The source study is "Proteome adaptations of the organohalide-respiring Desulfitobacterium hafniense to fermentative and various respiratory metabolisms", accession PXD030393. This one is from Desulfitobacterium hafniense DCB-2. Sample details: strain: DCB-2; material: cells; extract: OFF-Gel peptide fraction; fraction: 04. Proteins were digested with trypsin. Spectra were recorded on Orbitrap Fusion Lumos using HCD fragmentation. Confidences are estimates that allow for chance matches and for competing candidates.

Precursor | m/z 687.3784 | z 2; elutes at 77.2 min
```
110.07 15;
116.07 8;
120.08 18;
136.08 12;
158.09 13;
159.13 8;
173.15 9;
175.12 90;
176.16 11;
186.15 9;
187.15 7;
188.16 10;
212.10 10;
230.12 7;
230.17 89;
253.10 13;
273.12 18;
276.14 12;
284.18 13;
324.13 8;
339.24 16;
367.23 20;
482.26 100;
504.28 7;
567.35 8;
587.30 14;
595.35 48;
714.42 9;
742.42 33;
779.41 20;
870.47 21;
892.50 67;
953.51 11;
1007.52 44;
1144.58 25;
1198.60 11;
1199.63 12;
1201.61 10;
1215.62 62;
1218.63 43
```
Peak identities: 175.12 is y1, 504.28 is y4, 779.41 is y6, 892.50 is y7, 1007.52 is y8, 367.23 is b1, 482.26 is b2, 595.35 is b3, 742.42 is b4, 870.47 is b5, 1199.63 is b8, 158.09 is y1-NH3, 273.12 is y2-NH3, 953.51 is b6-H2O, 339.24 is a1, 567.35 is a3, 714.42 is a4, 212.10 is internal QT-H2O, 230.12 is internal QT, 276.14 is internal FQ, 110.07 is imm H, 120.08 is imm F, 230.17 is whole tag
Rank 1: (+229.16)-HDIFQTLDR
Conf.: 99%
Mods: a TMT 6/10/11-plex tag on the N-terminus | Elemental formula: C58[13C]4H97N16[15N]O18 | Mass error: +8.8 ppm | Bond coverage: 6 of 8 | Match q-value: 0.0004 | Protein match: 3-hydroxybutyryl-CoA dehydrogenase (Dhaf_2864, B8FXG8) | Protein positions: 96-104 | Protein's organism: Desulfitobacterium hafniense | Residues whose order the peaks leave open: T6-D8